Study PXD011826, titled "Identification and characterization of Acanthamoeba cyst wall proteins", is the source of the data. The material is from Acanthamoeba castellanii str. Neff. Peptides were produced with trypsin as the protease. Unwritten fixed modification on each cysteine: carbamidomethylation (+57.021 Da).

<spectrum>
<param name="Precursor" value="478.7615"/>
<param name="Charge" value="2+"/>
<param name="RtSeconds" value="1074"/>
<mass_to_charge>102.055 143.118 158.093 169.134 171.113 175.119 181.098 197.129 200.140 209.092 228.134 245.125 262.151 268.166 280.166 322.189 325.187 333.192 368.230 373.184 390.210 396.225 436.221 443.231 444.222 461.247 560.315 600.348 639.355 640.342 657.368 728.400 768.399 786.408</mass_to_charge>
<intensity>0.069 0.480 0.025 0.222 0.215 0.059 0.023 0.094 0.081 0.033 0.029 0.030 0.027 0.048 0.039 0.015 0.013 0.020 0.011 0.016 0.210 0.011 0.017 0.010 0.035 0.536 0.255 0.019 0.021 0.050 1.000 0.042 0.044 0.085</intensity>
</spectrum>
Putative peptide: GLEPVAGASR
P(correct): 0.99
Explained intensity: 93%
Cleavages seen: 8 of 9
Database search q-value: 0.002
Source protein: Carbohydrate binding domain cbm49 protein (ACA1_245650, L8GK98)
Protein positions: 77-86
Organism: Acanthamoeba castellanii
Order taken from the database: G1-L2
Peak labels: {"immonium E": 102.06, "a2+": 143.12, "y1-NH3+": 158.09, "PV-CO internal": 169.13, "b2+": 171.11, "y1+": 175.12, "PV internal": 197.13, "VAG internal": 228.13, "y2-NH3+": 245.13, "y2+": 262.15, "PVA internal": 268.17, "PVAG internal": 325.19, "y3+": 333.19, "y4-NH3+": 373.18, "y4+": 390.21, "PVAGA internal": 396.23, "y5-NH3+": 444.22, "y5+": 461.25, "y6+": 560.32, "y7-H2O+": 639.36, "y7-NH3+": 640.34, "y7+": 657.37, "y8-H2O+": 768.40, "y8+": 786.41}